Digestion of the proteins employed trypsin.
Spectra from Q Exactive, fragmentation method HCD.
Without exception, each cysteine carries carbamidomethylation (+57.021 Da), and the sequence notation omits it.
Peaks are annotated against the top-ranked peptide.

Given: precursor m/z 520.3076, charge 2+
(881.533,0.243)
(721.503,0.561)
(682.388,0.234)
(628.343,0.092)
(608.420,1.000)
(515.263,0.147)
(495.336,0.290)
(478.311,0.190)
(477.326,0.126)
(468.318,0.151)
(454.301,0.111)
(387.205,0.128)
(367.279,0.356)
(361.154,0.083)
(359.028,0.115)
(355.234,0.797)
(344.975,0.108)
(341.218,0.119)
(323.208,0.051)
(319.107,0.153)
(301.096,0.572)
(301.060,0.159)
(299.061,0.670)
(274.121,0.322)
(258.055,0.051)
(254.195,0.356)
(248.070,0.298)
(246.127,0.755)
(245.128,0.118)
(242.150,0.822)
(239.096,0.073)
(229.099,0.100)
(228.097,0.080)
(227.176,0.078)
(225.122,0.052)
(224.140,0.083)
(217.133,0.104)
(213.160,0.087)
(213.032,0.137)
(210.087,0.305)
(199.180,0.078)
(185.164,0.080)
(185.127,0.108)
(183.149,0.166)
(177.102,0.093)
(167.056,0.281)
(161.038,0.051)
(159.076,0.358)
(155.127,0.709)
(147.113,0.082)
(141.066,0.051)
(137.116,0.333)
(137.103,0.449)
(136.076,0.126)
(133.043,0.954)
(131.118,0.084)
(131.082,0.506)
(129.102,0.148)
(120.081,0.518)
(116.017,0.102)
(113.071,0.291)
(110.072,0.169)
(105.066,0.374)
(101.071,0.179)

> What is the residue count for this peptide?
Peptide length = 9 residues.

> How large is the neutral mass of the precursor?
Taking the proton mass 1.00728 off the m/z and then multiplying by 2 gives 1038.601 Da.

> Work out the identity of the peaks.
155.127 (y_1), 254.195 (y_2), 367.279 (y_3), 495.336 (y_4), 608.420 (y_5), 721.503 (y_6), 881.533 (y_7), 159.076 (b_2), 319.107 (b_3), 137.116 (y_1-18), 477.326 (y_4-18), 478.311 (y_4-17), 141.066 (b_2-18), 301.096 (b_3-18), 131.082 (a_2), 341.218 (internal QLV), 355.234 (internal ILQ), 361.154 (internal SCI), 387.205 (internal CIL), 454.301 (internal LQLV), 468.318 (internal ILQL), 515.263 (internal CILQ), 101.071 (imm Q), 133.043 (imm C(cam))

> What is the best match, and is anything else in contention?
  ASCILQLVK(+8.01) [near certain]